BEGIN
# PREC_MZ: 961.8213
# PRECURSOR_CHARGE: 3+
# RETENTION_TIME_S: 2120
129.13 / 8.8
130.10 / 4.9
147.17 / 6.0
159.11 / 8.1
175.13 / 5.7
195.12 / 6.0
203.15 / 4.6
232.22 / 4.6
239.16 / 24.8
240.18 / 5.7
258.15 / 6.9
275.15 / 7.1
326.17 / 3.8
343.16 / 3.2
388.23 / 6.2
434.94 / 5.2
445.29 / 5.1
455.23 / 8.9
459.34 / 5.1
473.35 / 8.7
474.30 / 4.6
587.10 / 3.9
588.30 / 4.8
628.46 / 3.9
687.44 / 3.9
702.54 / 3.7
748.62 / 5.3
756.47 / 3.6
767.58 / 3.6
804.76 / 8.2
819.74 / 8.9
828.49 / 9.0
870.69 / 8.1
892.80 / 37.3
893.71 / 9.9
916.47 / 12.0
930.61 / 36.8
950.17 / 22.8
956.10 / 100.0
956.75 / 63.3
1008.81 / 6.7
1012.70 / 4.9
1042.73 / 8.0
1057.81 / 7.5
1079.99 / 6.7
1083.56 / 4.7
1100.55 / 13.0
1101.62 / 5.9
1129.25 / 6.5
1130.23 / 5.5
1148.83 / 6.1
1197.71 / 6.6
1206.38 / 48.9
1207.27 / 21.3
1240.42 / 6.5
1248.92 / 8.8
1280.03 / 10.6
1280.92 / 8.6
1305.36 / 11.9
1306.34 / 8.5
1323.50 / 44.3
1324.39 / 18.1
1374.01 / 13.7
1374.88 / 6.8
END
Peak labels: 147.17 y1, 275.15 y2, 388.23 y3, 459.34 y4, 588.30 y5, 828.49 y15 2+, 892.80 y16 2+, 950.17 y17 2+, 1057.81 y19 2+, 1206.38 y22 2+, 1280.03 y23 2+, 1323.50 y24 2+, 1374.01 y25 2+, 916.47 y25 3+, 239.16 b2, 326.17 b3, 473.35 b4, 1100.55 b10, 1248.92 b23 2+, 1305.36 b24 2+, 870.69 b24 3+, 129.13 y1-H2O, 258.15 y2-NH3, 455.23 b4-H2O, 1083.56 b10-NH3, 445.29 a4, 804.76 y22 3+ or y7, 819.74 y15-H2O 2+ or b15 2+, 956.10 precursor-H2O 3+, 1101.62 b10 isotope
Assignment: HTSFPSLSQDKPSPERTLASEEALQK, probability 0.99
Modifications: none; Calculated monoisotopic mass: 2882.4410 Da; Precursor error: +0.4 ppm; Bond coverage: 13 of 25; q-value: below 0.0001; Source protein: Mitochondrial fission regulator 1 (Mtfr1, Q99MB2); Location: 117-142; Organism: Mus musculus; Neutral mass: 2882.442 Da; Order not shown by the fragments: P5-L7, S8-Q9, P12-E21

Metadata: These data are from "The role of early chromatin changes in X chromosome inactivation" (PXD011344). Sample species: Mus musculus. The proteins underwent trypsin digestion. How were the spectra acquired? On Orbitrap Fusion, using HCD. Low-resolution MS/MS; allow 0.5 m/z on fragment masses.